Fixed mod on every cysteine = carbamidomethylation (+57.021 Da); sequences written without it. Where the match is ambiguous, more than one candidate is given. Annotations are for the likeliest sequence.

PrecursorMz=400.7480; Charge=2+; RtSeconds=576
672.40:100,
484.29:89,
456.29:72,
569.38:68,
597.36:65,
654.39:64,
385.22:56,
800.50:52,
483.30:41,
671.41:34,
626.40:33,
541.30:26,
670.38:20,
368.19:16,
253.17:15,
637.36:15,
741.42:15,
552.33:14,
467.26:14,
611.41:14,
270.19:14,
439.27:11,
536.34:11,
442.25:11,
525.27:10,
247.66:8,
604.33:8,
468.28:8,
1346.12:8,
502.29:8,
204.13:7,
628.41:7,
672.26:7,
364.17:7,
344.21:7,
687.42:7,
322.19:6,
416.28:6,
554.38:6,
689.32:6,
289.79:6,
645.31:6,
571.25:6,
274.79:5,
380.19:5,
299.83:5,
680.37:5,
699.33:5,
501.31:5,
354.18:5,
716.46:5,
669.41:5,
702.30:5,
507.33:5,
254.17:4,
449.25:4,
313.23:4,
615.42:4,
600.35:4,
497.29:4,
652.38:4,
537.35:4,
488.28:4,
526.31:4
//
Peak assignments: y2 204.13 | b2-NH3 253.17 | b2 270.19 | y6²⁺ 344.21 | b3-NH3 368.19 | b3 385.22 | y4 416.28 | b4-NH3 467.26 | b4 484.29 | a5 569.38 | b5 597.36 | a6 626.40 | b6-NH3 637.36 | b6 654.39 | y6-H2O 669.41 | y6-NH3 670.38 | y6 687.42 | p 800.50
Leading candidate: IRDVIGK 98%
Chemical formula: C35H65N11O10
Precursor mass error: -12.7 ppm
Intensity explained: 50%
Cleavages seen: 6 of 6
Order taken from the database: none

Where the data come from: The enzyme used for digestion was trypsin. The data come from timsTOF Pro.